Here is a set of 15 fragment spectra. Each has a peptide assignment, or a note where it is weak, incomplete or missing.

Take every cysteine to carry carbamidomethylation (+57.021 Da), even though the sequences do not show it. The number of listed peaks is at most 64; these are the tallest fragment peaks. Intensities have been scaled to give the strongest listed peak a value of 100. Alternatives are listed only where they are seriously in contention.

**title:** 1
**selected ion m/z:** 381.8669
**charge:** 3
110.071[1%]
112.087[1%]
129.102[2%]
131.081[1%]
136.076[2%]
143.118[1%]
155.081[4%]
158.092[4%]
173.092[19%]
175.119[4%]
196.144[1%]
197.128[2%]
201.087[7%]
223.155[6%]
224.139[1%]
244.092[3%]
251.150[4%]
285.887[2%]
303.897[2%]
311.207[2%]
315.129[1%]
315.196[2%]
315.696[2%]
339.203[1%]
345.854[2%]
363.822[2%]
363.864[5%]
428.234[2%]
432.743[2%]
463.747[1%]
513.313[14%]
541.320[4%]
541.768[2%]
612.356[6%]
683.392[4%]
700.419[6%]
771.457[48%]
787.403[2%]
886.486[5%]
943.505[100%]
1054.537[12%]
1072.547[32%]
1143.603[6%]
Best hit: AEGDAAALNRR
Conf.: high
Precursor mass error: -0.3 ppm
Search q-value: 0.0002
Species: Mus musculus
Fragment annotation: immonium R-NH3 (112.087); y1-NH3 (158.092); a2 (173.092); y1 (175.119); b2 (201.087); internal GDA (244.092); internal GDAA (315.129); y5++ (315.196); y3-NH3 (428.234); y9-NH3++ (463.747); y4-NH3 (541.320); y5-NH3 (612.356); y6-NH3 (683.392); y6 (700.419); y7 (771.457); y8 (886.486); y9 (943.505); y10-H2O (1054.537); y10 (1072.547)

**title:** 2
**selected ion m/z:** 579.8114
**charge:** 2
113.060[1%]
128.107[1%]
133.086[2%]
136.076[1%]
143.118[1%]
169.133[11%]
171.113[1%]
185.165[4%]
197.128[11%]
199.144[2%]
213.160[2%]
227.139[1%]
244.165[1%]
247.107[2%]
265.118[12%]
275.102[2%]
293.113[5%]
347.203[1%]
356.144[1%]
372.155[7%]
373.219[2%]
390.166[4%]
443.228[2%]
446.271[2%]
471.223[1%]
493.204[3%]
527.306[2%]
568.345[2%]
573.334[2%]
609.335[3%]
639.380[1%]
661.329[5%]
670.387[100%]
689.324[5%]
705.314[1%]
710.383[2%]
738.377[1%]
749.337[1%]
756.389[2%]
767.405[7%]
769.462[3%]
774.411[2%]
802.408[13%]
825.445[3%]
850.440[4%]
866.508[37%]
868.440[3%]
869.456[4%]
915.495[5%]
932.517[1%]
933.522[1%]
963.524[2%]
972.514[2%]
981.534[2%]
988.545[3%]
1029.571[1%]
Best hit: EYPVPSLPTR
Conf.: high
Precursor mass error: +0.1 ppm
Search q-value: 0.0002
Species: Mus musculus
Fragment annotation: immonium Y (136.076); internal PV-CO (169.133); internal PV (197.128); a2 (265.118); b2-H2O (275.102); b2 (293.113); b3-H2O (372.155); y3 (373.219); b3 (390.166); b4-H2O (471.223); y5 (573.334); y6 (670.387); y7 (769.462); y8 (866.508); y9 (1029.571)

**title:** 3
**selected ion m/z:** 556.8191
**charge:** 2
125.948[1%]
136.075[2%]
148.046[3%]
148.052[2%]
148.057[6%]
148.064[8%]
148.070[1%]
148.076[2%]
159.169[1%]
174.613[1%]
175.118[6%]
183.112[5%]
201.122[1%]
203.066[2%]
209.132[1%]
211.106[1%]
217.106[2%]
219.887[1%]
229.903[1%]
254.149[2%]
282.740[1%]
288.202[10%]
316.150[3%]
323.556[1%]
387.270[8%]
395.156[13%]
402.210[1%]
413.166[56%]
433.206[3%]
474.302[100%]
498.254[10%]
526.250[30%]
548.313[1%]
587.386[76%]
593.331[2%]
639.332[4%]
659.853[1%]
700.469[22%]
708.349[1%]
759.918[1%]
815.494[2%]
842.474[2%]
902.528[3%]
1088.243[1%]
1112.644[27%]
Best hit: (pyro)-QVSDLISVLR
Conf.: high
Precursor mass error: -0.1 ppm
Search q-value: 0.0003
Species: Mus musculus
Fragment annotation: y1 (175.118); a2 (183.112); internal IS (201.122); internal SD (203.066); b2 (211.106); y2 (288.202); internal SDL (316.150); y3 (387.270); b4-H2O (395.156); b4 (413.166); y4 (474.302); a5 (498.254); b5 (526.250); y5 (587.386); b6 (639.332); y6 (700.469); b7-H2O (708.349); y7 (815.494); y8 (902.528)

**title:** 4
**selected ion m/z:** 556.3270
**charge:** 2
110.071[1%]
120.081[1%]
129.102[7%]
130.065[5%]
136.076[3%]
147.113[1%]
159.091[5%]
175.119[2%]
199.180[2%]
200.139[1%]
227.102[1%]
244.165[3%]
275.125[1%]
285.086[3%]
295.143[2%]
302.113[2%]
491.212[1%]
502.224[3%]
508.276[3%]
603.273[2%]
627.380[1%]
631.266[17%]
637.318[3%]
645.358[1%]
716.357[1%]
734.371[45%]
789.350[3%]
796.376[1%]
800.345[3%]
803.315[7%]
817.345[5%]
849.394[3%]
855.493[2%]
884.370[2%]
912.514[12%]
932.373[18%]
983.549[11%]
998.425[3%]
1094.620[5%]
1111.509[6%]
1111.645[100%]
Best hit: KAGPLEVLER
Conf.: fairly high
Precursor mass error: -0.2 ppm
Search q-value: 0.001
Species: Mus musculus
Fragment annotation: y1 (175.119); b2 (200.139); y5 (645.358); y7 (855.493); y8 (912.514); y9 (983.549); p (1111.645)

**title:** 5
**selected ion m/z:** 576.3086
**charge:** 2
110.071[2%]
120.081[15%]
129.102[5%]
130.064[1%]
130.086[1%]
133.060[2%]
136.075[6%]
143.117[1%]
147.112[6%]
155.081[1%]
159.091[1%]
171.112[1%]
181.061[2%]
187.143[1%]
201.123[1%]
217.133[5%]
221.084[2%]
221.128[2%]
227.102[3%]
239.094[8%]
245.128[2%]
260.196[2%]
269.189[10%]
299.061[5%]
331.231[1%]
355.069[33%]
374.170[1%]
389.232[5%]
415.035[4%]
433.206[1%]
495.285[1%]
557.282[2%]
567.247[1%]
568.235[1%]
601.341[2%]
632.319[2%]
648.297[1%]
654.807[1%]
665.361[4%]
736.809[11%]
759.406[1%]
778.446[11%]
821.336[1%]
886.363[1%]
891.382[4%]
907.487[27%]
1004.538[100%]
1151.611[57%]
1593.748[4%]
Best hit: FPELNYQLK
Conf.: high
Precursor mass error: +0.3 ppm
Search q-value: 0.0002
Species: Mus musculus
Fragment annotation: immonium F (120.081); y1-H2O (129.102); y1-NH3 (130.086); immonium Y (136.075); y1 (147.112); a2 (217.133); internal PE (227.102); b2 (245.128); y2 (260.196); b3 (374.170); y5 (665.361); y6 (778.446); y7 (907.487); y8 (1004.538); p (1151.611)

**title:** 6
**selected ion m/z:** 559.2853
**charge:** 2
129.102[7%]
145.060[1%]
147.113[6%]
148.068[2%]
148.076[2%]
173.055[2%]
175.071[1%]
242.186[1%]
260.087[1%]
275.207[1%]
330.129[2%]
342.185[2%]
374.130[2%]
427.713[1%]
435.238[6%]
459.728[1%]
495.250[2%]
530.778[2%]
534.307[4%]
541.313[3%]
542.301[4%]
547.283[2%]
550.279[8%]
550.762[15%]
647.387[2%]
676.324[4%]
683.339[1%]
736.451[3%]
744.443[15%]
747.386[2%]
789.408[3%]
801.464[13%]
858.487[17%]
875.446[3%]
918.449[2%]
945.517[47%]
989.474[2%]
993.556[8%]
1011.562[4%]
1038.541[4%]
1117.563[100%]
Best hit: GDSGGPLVCKK
Conf.: high
Precursor mass error: -3.3 ppm
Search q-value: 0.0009
Fragment annotation: y1-H2O (129.102); a2 (145.060); y1 (147.113); b2 (173.055); b3 (260.087); y2 (275.207); b5 (374.130); y3 (435.238); y10++ (530.778); y4 (534.307); p-H2O++ (550.279); y5 (647.387); b8 (683.339); y6 (744.443); y7 (801.464); y8 (858.487); y9 (945.517); p (1117.563)

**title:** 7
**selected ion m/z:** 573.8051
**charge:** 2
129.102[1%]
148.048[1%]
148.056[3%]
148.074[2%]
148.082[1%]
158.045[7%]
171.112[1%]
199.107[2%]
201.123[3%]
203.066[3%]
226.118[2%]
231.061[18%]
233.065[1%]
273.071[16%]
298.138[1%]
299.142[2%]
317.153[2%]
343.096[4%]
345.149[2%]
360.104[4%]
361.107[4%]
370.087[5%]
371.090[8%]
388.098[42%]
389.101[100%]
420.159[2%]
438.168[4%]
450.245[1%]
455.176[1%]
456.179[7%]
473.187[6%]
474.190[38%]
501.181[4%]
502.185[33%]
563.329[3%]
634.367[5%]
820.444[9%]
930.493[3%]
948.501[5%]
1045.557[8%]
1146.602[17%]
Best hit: TPQWALFGAR
Conf.: fairly high
Precursor mass error: -2.2 ppm
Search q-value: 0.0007
Species: Mus musculus
Fragment annotation: a2 (171.112); b2 (199.107); y4 (450.245); y5 (563.329); y6 (634.367); y7 (820.444); y8 (948.501); y9 (1045.557); p (1146.602)

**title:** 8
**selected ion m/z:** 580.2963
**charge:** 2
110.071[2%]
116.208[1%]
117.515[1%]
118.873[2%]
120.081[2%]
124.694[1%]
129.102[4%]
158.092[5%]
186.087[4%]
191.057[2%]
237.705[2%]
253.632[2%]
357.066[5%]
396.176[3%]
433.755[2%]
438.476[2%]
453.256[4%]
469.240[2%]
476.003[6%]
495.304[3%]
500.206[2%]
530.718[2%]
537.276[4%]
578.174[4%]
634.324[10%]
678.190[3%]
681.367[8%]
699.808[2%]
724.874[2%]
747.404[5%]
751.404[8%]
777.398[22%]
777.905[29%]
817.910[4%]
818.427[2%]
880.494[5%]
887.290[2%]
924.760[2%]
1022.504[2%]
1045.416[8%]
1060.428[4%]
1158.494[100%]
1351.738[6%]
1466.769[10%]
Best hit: unknown

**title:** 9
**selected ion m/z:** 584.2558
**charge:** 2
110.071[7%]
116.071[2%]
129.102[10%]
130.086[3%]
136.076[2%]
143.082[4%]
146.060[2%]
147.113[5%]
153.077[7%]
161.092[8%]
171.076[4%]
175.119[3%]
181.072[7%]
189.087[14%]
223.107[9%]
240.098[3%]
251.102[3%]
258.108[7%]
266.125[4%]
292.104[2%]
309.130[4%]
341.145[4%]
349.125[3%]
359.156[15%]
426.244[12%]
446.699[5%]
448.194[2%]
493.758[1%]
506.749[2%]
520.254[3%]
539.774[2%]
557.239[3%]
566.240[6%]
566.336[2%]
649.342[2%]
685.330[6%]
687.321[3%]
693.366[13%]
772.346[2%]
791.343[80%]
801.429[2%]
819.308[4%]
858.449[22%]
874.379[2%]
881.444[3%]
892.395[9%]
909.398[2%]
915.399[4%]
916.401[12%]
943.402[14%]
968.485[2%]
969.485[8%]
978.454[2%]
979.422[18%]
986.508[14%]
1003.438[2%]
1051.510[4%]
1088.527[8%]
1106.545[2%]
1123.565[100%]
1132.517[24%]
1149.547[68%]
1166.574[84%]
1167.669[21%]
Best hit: STSTPTS(ph)PGPR
Conf.: fairly high
Other candidates: STSTPT(ph)SPGPR (very low)
Too few site-determining ions to place the modification firmly.
Precursor mass error: +0.1 ppm
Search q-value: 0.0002
Species: Mus musculus
Fragment annotation (best match): a2 (161.092); b2-H2O (171.076); y1 (175.119); b2 (189.087); b3-H2O (258.108); b4-H2O (359.156); y4 (426.244); y8++ (446.699); y7-H3PO4 (693.366); y7 (791.343); y8-H2O (874.379); y9-H3PO4 (881.444); y8 (892.395); y9 (979.422)

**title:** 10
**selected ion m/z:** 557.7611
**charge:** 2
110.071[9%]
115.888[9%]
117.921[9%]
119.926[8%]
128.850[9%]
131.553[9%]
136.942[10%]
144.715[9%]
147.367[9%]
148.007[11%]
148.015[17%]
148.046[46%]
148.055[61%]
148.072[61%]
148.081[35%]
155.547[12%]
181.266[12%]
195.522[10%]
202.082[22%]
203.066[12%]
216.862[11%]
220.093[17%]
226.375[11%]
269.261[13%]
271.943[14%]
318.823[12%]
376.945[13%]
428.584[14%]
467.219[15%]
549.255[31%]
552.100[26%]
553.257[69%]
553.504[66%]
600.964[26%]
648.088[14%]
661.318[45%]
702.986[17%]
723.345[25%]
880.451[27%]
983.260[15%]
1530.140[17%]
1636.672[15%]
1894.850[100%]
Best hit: no peptide assigned

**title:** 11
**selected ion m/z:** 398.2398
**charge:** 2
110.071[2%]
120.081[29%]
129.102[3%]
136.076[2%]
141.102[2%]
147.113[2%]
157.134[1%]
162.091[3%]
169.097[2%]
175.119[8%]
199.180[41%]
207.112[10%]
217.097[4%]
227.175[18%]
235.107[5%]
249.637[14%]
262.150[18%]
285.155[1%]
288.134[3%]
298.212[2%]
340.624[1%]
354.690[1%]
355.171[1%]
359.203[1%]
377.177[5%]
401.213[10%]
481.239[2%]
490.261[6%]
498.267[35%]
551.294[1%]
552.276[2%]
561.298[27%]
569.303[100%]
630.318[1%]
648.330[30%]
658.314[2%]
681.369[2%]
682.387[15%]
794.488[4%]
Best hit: IIAPPER
Conf.: medium
Fragment annotation: internal AP-CO (141.102); internal AP (169.097); y1 (175.119); a2 (199.180); b2 (227.175); y4++ (249.637); y5++ (285.155); b3 (298.212); y3 (401.213); y4-NH3 (481.239); y4 (498.267); y5-H2O (551.294); y5-NH3 (552.276); y5 (569.303); y6 (682.387)

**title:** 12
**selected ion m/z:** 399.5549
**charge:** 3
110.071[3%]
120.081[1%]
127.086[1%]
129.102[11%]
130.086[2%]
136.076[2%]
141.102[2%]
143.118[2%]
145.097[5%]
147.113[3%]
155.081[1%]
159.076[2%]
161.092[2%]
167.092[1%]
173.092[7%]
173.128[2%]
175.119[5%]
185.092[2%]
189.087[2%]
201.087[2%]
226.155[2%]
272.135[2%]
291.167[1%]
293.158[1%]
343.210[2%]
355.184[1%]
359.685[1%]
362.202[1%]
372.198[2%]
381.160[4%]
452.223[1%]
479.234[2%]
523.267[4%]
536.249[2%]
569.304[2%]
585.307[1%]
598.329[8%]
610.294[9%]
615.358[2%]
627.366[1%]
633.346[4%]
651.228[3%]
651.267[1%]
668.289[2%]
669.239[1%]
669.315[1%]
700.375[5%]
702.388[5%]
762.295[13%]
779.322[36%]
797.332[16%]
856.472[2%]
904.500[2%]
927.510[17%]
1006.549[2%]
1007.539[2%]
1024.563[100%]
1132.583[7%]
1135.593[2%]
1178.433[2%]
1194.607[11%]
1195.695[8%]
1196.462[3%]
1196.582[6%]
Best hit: not identified

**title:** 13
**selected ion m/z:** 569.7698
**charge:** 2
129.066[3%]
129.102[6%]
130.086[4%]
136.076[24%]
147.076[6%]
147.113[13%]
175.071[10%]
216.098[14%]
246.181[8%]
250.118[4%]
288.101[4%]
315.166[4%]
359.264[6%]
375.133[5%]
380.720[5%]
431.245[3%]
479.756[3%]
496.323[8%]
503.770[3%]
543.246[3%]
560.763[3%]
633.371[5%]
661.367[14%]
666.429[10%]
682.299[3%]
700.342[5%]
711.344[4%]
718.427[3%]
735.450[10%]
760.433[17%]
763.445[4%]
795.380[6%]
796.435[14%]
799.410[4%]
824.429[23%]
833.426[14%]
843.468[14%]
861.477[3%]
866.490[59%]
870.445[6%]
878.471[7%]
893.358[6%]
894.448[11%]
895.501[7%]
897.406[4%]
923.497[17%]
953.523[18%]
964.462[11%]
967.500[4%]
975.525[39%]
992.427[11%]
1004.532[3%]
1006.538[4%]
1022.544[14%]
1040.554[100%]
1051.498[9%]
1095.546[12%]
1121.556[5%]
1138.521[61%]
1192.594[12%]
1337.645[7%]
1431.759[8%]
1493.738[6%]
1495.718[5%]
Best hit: SSMS(ph)GLHLVK
Conf.: high
Precursor mass error: -0.3 ppm
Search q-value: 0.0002
Species: Mus musculus
Fragment annotation: y1-H2O (129.102); y1-NH3 (130.086); a2 (147.076); y1 (147.113); b2 (175.071); y2 (246.181); b3-H2O (288.101); y3 (359.264); b4-H3PO4 (375.133); y4 (496.323); p-H2O++ (560.763); y6 (666.429); b7-H3PO4 (682.299); y7-H3PO4 (735.450); b8-H3PO4 (795.380); y7 (833.426); y8-H3PO4 (866.490); b8 (893.358); b9-H3PO4 (894.448); y9-H3PO4 (953.523); y8 (964.462); b9 (992.427); y9 (1051.498)

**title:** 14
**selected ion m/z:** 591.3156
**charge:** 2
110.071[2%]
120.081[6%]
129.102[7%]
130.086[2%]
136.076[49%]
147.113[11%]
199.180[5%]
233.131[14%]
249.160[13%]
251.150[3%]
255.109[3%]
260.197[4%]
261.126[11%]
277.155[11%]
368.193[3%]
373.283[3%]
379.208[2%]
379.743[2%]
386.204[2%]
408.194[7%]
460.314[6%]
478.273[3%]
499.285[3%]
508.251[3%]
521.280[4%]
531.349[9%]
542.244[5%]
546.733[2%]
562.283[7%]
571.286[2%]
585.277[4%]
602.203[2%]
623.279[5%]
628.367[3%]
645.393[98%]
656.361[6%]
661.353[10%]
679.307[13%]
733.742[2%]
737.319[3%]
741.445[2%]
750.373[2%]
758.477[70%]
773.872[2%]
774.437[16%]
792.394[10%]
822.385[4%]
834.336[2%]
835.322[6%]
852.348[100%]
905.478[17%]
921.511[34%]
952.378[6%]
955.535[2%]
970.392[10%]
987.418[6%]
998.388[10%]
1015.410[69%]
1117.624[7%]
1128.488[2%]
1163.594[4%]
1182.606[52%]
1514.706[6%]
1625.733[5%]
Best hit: M(ox)LFLVAQDTK
Conf.: medium
Fragment annotation: immonium F (120.081); y1-H2O (129.102); y1-NH3 (130.086); y1 (147.113); a2 (233.131); b2 (261.126); y7-NH3++ (379.208); b3 (408.194); b4 (521.280); y5 (562.283); y6 (661.353); y7 (774.437); y8 (921.511)

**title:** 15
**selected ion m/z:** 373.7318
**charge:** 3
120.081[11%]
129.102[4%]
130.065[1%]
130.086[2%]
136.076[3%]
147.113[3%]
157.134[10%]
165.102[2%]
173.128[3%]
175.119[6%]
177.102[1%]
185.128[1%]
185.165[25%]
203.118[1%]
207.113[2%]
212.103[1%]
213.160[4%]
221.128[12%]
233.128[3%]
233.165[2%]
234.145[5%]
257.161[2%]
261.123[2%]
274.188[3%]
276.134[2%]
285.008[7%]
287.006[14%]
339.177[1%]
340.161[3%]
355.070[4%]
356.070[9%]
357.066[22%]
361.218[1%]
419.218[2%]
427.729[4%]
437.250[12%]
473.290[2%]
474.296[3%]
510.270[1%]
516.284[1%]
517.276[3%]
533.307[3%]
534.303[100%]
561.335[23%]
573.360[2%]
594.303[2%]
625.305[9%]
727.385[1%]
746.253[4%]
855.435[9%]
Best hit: none found

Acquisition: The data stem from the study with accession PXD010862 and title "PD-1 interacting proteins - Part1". The sample originates from Mus musculus. Short-term expanded CD4+ T cells were lysed in n-dodecyl-β-maltoside buffer. Affinity purification was on Strep-Tactin beads with D-biotin elution, then tryptic digestion. Analysis was on an Orbitrap Fusion Lumos using DDA HCD for the spectral library and SWATH-MS for quantification. Digestion was done with trypsin. MS instrument: Orbitrap Fusion Lumos. Processing: isotope clusters collapsed and converted to charge 1; other peaks left as measured.